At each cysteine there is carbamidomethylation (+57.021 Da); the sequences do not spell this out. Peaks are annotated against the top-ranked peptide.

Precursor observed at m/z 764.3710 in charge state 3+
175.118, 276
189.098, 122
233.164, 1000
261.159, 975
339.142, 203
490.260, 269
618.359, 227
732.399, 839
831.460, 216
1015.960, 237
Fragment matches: 175.118 [y1], 490.260 [y4], 618.359 [y5], 732.399 [y6], 831.460 [y7], 1015.960 [y16^2], 261.159 [b2], 233.164 [a2]
Peptide: LFVEEKCYDEFVNKSVER - high, 90%
Error: -1.2 ppm | Explained intensity: 93% | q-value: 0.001 | Observed mass: 2290.091 Da | Residues whose order the peaks leave open: L1-F2, V3-F11, S15-E17

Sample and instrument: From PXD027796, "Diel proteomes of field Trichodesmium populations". The protease here was trypsin. Spectra were acquired on Q Exactive HF.